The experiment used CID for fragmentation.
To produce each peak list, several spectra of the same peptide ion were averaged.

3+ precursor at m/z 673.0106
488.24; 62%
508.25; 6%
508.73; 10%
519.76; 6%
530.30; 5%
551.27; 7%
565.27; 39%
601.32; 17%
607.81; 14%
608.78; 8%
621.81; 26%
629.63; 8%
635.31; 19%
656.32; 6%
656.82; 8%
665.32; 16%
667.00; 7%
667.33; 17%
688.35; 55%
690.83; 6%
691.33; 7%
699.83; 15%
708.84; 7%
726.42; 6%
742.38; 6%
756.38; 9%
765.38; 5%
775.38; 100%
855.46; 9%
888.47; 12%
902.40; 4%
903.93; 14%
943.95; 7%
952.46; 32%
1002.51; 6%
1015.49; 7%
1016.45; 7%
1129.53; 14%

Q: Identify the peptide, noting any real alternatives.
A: {"IPYRPVEC(cam)NLSSLPTDR": 0.99}

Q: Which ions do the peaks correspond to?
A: 775.38 y7, 488.24 y4, 688.35 y6, 565.27 b9^2, 952.46 y16^2, 621.81 b10^2, 635.31 y16^3, 667.33 parent-NH3^3, 601.32 y5, 665.32 b11^2, 699.83 b12-H2O^2, 903.93 y15^2, 1129.53 b9, 888.47 y8, 855.46 b7, 756.38 b13-H2O^2, 656.82 b11-NH3^2, 1015.49 b8, 708.84 b12^2, 943.95 y16-NH3^2, 667.00 parent-H2O^3, 1002.51 y9, 726.42 b6, 656.32 b11-H2O^2, 508.25 b8^2, 742.38 int PYRPVE, 530.30 b4, 765.38 b13^2